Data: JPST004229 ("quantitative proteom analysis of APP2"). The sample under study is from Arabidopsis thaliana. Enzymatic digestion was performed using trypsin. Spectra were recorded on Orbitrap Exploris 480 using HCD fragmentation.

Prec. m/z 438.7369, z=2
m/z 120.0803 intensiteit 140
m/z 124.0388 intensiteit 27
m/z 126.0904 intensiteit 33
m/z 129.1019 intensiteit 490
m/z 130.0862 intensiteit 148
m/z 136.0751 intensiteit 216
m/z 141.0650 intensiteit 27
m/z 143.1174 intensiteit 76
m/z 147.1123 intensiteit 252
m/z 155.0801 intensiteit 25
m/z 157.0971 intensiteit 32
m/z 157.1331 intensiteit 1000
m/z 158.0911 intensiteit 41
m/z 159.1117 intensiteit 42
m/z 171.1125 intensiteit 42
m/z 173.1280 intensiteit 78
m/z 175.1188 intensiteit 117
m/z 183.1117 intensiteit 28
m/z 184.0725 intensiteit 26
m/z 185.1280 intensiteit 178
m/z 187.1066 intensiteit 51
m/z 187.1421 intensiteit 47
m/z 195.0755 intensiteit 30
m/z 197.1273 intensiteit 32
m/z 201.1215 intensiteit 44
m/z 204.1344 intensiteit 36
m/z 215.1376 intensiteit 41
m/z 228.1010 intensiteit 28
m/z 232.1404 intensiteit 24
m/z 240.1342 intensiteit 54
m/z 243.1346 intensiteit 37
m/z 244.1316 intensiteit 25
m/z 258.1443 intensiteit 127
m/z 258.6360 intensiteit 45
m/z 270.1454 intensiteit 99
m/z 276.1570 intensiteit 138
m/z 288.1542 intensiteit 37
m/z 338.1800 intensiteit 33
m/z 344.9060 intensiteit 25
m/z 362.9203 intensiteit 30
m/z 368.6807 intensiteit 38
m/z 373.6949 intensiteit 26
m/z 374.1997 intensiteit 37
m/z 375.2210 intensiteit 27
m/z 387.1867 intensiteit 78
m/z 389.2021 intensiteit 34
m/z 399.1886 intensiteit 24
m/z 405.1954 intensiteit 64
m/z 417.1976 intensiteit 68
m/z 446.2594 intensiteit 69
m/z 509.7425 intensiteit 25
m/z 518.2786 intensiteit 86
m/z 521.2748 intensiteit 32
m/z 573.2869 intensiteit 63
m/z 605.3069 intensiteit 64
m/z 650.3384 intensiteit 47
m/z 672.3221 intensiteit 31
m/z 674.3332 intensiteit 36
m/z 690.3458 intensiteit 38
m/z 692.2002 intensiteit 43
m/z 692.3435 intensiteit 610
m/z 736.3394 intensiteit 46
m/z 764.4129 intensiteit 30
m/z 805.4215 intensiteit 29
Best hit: AISSLEEK (near certain)
PTMs: none | Elemental formula: C37H65N9O15 | Theoretical neutral mass: 875.4600 Da | Matched intensity: 66% | Bonds covered: 7 of 7 | Neutral mass: 875.459 Da | Order not fixed by the main ion series: none
Fragment assignments: {"y1-H2O": 129.10, "y1-NH3": 130.09, "y1": 147.11, "a2": 157.13, "internal-IS-CO": 173.13, "internal-IS-H2O": 183.11, "b2": 185.13, "internal-IS": 201.12, "internal-LE-CO": 215.14, "internal-LE": 243.13, "y2-H2O": 258.14, "internal-ISS-H2O": 270.15, "y2": 276.16, "internal-ISS": 288.15, "y3-H2O": 387.19, "y3": 405.20, "internal-SSLE": 417.20, "y4": 518.28, "y5": 605.31, "y6-H2O": 674.33, "y6": 692.34, "y7": 805.42}